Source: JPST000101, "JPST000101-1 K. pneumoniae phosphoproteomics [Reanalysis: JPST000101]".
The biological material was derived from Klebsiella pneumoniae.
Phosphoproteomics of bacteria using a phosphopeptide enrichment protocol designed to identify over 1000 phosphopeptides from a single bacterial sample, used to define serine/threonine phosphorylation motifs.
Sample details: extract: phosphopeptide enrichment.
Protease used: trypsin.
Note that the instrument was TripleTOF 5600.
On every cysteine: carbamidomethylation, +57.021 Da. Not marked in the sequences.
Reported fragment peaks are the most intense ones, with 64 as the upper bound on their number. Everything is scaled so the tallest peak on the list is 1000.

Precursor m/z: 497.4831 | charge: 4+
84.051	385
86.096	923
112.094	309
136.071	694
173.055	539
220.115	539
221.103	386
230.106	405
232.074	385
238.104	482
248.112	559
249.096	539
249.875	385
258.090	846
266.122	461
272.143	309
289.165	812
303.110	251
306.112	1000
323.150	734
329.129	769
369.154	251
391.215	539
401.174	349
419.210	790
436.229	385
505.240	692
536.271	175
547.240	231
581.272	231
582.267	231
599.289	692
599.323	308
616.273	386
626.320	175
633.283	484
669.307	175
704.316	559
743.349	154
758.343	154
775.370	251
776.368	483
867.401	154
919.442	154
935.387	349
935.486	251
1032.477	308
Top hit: QHGLYIDGAPCAAQSENR [99%]
Mods: only the fixed ones; Molecular formula: C82H127N27O29S; Theoretical neutral mass: 1985.9014 Da; Backbone bonds with an ion: 9 of 17; Neutral mass: 1985.903 Da
Explained peaks:
86.096,imm(L/I)
173.055,internal DG
232.074,internal CA
248.112,b2-H2O
249.096,b2-NH3
258.090,internal PC
266.122,b2
289.165,y2
303.110,internal CAA
323.150,b3
329.129,internal APC
401.174,y3-NH3
419.210,b4-NH3
436.229,b4
505.240,y4
581.272,b5-H2O
582.267,b5-NH3
599.289,b5
616.273,y5-NH3
633.283,y5
669.307,b13-NH3^2
758.343,y7-NH3
775.370,y7
776.368,b15-H2O^2
867.401,b8-NH3
935.387,y8